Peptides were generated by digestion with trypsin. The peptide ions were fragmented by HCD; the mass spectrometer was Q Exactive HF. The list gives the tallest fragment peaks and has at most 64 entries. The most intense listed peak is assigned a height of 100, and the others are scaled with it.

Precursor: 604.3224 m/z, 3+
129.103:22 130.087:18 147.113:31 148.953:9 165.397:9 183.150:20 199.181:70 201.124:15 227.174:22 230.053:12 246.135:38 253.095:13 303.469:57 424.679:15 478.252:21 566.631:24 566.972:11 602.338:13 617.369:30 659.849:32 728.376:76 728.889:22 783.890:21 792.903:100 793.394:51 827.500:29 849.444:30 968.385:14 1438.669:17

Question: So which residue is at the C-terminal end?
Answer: Lysine (K)

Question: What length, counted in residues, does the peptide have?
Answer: Residue count: 15.

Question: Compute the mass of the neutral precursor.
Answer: 1809.945 Da; that is (m/z − 1.00728) times 3.

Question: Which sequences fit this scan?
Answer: LLEHDVDRLLETTEK
Reliability: 0.99
Lower-ranked matches: none in contention

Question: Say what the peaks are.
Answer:
129.103: y1-H2O
130.087: y1-NH3
147.113: y1
199.181: a2
227.174: b2
253.095: internal HD
478.252: y4
566.631: y14+++
602.338: y10++
659.849: y11++
728.376: y12++
783.890: y13-H2O++
792.903: y13++
849.444: y14++